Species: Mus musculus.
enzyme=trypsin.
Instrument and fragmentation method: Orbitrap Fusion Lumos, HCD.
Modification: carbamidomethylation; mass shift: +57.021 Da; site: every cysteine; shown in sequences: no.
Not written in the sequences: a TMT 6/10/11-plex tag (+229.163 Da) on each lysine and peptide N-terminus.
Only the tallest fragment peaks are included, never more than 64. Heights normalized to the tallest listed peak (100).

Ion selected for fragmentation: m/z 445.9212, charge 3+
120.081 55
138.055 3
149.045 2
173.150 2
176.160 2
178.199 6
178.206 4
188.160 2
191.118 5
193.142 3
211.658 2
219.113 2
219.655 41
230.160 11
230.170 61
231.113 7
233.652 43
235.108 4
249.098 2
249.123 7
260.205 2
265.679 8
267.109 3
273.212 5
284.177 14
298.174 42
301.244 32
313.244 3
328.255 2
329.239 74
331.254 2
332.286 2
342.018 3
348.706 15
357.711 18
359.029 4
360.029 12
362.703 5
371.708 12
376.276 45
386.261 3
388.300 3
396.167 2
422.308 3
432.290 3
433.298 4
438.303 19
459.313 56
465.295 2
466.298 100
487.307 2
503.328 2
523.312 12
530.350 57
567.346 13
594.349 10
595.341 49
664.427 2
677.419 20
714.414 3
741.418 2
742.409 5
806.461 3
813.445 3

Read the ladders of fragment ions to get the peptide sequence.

For the precursor at m/z 445.9212 in charge state 3+, the neutral mass is 1334.742 Da.

Start at 19.018 (water plus a proton) and follow the y series from the C-terminus:
y1 376.276: +357.258 = K(+229.16)
y2 523.312: +147.036 = M(+15.99)
y3 594.349: +71.037 = A
y4 741.418: +147.069 = F
End of the y ladder to MH+: 594.33 = a stretch that the mass alone does not identify

Beginning at a proton (1.007), read the b ions from the N-terminus:
b1 329.239: +328.232 = V with the terminal +229.16
b2 466.298: +137.059 = H
b3 595.341: +129.043 = E
b4 742.409: +147.068 = F
b5 813.445: +71.036 = A
Delta (MH+ - H2O - last b): 504.29 = a gap that could be K(+229.16) + M(+15.99)

It matches VHEFAM(+15.99)K, which is 1334.742 Da by calculation.

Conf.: 99%
Fragment ions: b2 = 466.298; b1 = 329.239; intact tag = 230.170; y3-CH4SO = 530.350; y2-CH4SO = 459.313; imm F = 120.081; b3 = 595.341; y1 = 376.276; b2++ = 233.652; b3++ = 298.174; a1 = 301.244; y4-CH4SO = 677.419; a2 = 438.303; a3 = 567.346; y2 = 523.312; b4++ = 371.708; y3 = 594.349; b4-H2O++ = 362.703; b4 = 742.409; int FA-CO = 191.118; y5-CH4SO = 806.461; int HE = 267.109; a4 = 714.414; b5 = 813.445; y4 = 741.418; int FA = 219.113; int HE-H2O = 249.098